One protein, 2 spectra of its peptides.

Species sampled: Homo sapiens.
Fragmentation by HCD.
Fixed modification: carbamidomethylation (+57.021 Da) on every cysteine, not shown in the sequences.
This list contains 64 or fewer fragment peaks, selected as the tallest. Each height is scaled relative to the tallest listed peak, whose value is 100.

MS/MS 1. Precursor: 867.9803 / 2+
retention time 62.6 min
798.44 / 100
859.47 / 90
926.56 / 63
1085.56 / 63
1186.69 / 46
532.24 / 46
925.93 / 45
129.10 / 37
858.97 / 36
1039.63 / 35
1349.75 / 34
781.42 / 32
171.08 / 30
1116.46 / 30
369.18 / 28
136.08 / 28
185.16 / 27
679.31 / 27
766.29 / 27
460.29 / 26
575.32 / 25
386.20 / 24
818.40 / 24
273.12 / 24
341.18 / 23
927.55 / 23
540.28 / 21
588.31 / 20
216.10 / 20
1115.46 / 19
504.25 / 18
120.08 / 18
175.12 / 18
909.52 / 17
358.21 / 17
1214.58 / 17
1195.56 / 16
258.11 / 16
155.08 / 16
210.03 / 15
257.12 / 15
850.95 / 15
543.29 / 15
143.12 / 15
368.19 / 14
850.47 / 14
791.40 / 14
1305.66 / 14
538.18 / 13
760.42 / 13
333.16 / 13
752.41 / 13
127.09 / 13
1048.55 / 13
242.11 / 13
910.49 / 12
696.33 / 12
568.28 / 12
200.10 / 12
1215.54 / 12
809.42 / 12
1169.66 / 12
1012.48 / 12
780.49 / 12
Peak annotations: y5 = 588.31; y7 +PL = 798.44; y9 +IK = 1039.63; y10 +F = 1186.69; y11 +Y = 1349.75; b2 +QS = 216.10; b3 +G = 273.12; b4 +L = 386.20; b6 +YF = 696.33; b7 +I = 809.42; y2-H2O = 257.12; y2-NH3 = 258.11; y7-NH3 = 781.42; y8-NH3 = 909.52; y10-NH3 = 1169.66; b4-H2O = 368.19; b4-NH3 = 369.18; b5-NH3 = 532.24; b6-NH3 = 679.31; b7-H2O = 791.40; a4 = 358.21; p-H2O++ = 858.97; p-NH3++ = 859.47; Imm-F = 120.08; Imm-Y = 136.08
Rank 1: QSGLYFIKPLKANQQ [secure]

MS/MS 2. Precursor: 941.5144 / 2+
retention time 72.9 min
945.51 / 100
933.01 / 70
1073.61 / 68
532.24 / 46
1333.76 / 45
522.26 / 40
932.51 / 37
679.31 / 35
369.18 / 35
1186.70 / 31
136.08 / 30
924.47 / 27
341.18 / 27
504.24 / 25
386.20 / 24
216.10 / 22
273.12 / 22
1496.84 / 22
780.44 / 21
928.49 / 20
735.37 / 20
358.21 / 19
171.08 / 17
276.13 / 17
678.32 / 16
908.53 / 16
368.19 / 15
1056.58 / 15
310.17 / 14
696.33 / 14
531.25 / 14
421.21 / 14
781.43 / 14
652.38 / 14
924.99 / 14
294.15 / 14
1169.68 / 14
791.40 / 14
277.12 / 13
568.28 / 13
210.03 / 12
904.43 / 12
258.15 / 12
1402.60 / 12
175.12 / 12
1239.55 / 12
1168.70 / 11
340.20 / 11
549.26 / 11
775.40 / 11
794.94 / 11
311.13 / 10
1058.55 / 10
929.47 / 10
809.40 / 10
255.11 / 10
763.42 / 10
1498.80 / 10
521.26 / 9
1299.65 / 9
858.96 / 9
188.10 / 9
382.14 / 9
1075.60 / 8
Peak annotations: y2 +QF = 294.15; y6 = 735.37; y8 +PL = 945.51; y9 +K = 1073.61; y10 +I = 1186.70; y11 +F = 1333.76; y12 +Y = 1496.84; b2 +QS = 216.10; b3 +G = 273.12; b4 +L = 386.20; b5 +Y = 549.26; b6 +F = 696.33; b14++ = 794.94; y2-H2O = 276.13; y2-NH3 = 277.12; y8-NH3 = 928.49; y9-NH3 = 1056.58; b3-H2O = 255.11; b4-H2O = 368.19; b4-NH3 = 369.18; b5-H2O = 531.25; b5-NH3 = 532.24; b6-H2O = 678.32; b6-NH3 = 679.31; b7-H2O = 791.40; a2 = 188.10; a4 = 358.21; p-H2O++ = 932.51; p-NH3++ = 933.01; int(SGL) = 258.15; int(SGLY) = 421.21; int(PLKANQ) = 652.38; Imm-Y = 136.08
Rank 1: QSGLYFIKPLKANQQF [secure]

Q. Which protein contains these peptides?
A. Fibrinogen gamma chain (FGG, P02679).

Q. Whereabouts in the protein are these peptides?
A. QSGLYFIKPLKANQQ (189-203), QSGLYFIKPLKANQQF (189-204).

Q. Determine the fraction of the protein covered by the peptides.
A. Residues covered: 16; residues in the protein: 453; coverage: 4%.